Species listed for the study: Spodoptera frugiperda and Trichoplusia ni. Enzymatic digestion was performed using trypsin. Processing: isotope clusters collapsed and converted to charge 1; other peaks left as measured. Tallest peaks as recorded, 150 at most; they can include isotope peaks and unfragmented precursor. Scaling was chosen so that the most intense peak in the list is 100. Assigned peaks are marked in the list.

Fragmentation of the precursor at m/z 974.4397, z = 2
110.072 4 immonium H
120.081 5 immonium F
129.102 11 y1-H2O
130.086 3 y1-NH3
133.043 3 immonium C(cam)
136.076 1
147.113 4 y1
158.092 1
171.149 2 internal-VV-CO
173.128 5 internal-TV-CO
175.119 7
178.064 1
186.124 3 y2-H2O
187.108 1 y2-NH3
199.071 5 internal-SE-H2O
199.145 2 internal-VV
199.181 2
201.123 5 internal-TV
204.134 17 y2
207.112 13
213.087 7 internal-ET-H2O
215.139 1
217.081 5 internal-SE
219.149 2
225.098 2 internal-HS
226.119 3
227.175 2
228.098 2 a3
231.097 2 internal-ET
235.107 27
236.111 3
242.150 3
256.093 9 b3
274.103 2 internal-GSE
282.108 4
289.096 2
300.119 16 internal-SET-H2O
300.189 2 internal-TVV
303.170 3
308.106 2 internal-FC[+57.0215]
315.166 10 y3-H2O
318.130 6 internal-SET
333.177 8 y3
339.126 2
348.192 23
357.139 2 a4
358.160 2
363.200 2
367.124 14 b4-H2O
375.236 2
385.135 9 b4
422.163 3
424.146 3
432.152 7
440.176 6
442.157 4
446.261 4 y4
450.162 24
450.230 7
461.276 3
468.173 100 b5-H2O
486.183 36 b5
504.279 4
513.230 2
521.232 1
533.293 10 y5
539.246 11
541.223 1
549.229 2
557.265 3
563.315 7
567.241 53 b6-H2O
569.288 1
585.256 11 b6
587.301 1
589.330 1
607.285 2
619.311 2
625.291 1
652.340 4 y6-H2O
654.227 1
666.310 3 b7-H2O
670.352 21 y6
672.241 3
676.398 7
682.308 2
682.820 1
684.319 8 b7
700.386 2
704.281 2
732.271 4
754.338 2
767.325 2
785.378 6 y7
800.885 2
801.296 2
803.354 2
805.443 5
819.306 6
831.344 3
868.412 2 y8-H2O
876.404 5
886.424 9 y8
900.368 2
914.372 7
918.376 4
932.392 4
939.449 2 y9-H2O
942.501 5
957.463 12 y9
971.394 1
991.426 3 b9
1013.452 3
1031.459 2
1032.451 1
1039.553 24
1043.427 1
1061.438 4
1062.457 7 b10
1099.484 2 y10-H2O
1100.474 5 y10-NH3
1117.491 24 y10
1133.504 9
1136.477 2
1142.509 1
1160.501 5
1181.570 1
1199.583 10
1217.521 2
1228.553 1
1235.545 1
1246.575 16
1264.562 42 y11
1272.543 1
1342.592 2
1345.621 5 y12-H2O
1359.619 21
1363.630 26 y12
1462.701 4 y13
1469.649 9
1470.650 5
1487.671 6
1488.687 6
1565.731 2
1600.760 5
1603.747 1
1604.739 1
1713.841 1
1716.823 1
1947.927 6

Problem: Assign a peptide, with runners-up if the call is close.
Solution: [-17.0265]-QGSETVVFC[+57.0215]ATDHSIEGK (confidence 99%)

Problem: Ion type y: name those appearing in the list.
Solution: y1, y2, y3, y4, y5, y6, y7, y8, y9, y10, y11, y12 and y13.

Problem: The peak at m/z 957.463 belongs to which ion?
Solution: At m/z 957.463 the ion is y9, which denotes the last 9 residues (ATDHSIEGK), charge 1+.

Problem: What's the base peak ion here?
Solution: At m/z 468.173: b5-H2O, corresponding to the first 5 residues (QGSET), charge 1+ after loss of water.